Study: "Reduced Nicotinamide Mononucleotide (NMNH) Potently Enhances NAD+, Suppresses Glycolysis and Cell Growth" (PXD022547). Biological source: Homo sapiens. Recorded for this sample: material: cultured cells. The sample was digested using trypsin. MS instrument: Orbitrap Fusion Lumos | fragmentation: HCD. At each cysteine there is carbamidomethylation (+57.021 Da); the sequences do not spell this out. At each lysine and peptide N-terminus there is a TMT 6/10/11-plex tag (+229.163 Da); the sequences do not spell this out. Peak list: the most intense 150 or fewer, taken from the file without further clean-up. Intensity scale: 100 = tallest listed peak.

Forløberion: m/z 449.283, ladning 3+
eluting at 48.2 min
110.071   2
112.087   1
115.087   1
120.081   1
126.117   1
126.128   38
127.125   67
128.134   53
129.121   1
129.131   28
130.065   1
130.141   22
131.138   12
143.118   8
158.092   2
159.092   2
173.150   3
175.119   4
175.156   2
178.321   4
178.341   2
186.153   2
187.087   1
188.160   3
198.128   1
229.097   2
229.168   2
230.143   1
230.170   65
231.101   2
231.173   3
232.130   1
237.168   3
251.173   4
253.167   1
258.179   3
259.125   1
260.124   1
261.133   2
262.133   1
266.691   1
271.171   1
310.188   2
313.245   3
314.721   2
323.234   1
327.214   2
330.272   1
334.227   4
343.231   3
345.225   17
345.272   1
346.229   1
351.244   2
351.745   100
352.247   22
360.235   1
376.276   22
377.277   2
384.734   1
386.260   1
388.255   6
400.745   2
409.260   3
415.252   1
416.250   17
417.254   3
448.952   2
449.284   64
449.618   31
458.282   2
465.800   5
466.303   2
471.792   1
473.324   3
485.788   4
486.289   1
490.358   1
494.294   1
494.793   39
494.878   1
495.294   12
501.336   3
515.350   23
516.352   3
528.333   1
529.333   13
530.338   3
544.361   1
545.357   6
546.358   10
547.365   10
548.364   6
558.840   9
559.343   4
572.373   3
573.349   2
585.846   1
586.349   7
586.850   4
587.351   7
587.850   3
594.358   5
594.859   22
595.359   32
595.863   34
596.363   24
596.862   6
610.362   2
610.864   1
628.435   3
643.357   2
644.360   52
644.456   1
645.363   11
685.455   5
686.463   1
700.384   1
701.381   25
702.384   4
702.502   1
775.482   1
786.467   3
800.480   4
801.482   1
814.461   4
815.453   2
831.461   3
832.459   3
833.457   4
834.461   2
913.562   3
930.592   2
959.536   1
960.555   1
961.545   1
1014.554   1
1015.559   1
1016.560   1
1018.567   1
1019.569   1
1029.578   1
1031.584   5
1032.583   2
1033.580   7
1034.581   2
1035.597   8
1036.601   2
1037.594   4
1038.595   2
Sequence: WLDGIRK
P(correct): 0.99
Close rivals: none
Theoretical neutral mass: 1344.8284 Da; Explained intensity: 64%; Protein: Cytochrome b-c1 complex subunit 7 (UQCRB, P14927); Organism: Homo sapiens; Residues the ladder does not order: none
Fragment matches:
| m/z | ion |
|---|---|
| 376.28 | y1 |
| 266.69 | y2^2 |
| 323.23 | y3^2 |
| 351.75 | y4^2 |
| 409.26 | y5^2 |
| 930.59 | y6 |
| 465.80 | y6^2 |
| 416.25 | b1 |
| 529.33 | b2 |
| 644.36 | b3 |
| 701.38 | b4 |
| 814.46 | b5 |
| 485.79 | b6^2 |
| 515.35 | y2-17 |
| 258.18 | y2-17^2 |
| 628.44 | y3-17 |
| 314.72 | y3-17^2 |
| 685.46 | y4-17 |
| 343.23 | y4-17^2 |
| 800.48 | y5-17 |
| 400.75 | y5-17^2 |
| 913.56 | y6-17 |
| 388.26 | a1 |
| 501.34 | a2 |
| 786.47 | a5 |
| 449.28 | precursor^3 |
| 327.21 | int(GIR) |
| 112.09 | imm. R-17 |
| 159.09 | imm. W |
| 230.17 | intact tag |
| 126.12 | reporter ion |
| 126.13 | reporter ion |
| 127.13 | reporter ion |
| 128.13 | reporter ion |
| 129.13 | reporter ion |
| 130.14 | reporter ion |
| 131.14 | reporter ion |
| 231.17 | intact tag 13C |
| 352.25 | y4^2 13C |
| 377.28 | y1 13C |
| 417.25 | b1 13C |
| 449.62 | precursor^3 13C |
| 466.30 | y6^2 13C |
| 486.29 | b6^2 13C |
| 516.35 | y2-17 13C |
| 530.34 | b2 13C |
| 645.36 | b3 13C |
| 686.46 | y4-17 13C |
| 702.38 | b4 13C |
| 801.48 | y5-17 13C |